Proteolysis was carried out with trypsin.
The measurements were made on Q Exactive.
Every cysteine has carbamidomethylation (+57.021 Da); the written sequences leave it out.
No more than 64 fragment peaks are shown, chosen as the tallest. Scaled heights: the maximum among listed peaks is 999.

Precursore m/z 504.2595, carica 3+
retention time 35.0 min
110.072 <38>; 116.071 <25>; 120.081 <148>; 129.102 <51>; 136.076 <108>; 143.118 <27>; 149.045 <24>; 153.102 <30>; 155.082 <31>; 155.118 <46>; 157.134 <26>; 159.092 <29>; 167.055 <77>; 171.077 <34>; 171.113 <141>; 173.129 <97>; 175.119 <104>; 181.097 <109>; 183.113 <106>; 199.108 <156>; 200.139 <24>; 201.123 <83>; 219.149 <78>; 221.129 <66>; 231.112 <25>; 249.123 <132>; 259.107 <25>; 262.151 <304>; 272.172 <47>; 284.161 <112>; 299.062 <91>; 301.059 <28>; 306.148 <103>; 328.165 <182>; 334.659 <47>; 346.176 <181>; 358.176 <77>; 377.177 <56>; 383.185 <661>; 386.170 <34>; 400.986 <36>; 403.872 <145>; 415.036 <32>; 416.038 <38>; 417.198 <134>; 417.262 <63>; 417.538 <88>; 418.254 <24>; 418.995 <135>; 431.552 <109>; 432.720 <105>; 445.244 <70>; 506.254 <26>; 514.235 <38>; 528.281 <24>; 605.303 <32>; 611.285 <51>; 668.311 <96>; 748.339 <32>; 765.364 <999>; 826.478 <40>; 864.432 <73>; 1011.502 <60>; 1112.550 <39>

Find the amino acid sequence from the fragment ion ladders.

Precursor record: m/z 504.2595 | charge 3+ | neutral mass 1509.757 Da.

y series (read from the C-terminus; start 19.018, water plus a proton):
y1 175.119: +156.101 = R
y2 262.151: +87.032 = S
y3 377.177: +115.026 = D
y4 514.235: +137.058 = H
y5 611.285: +97.050 = P
y6 668.311: +57.026 = G
y7 765.364: +97.053 = P
y8 864.432: +99.068 = V
y9 1011.502: +147.070 = F
y10 1112.550: +101.048 = T
MH+ exceeds the last y ion by 398.21, corresponding to an unread stretch

Putting the steps together: {398.21}TFVPGPHDSR. This is not a full sequence.

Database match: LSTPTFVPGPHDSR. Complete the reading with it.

Gap 398.21 -> LSTP (398.217)
Whole peptide: calculated 1509.758 Da, measured 1509.757.

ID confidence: 99%
Interpreted peaks:
765.364 y7
383.185 y7^2
262.151 y2
328.165 int PTF-18
346.176 int PTF
199.108 int TP
120.081 immonium F
403.872 y11^3
171.113 int TP-28
249.123 int TF
284.161 b3-18
181.097 int TP-18
183.113 b2-18
432.720 y8^2
175.119 y1
306.148 y5^2
173.129 a2
668.311 y6
201.123 b2
864.432 y8
445.244 int PTFV
221.129 int TF-28
1011.502 y9
377.177 y3
611.285 y5
334.659 y6^2
1112.550 y10
514.235 y4
110.072 immonium H
748.339 y7-17
605.303 y11^2
155.082 int PG
506.254 y9^2
231.112 int TF-18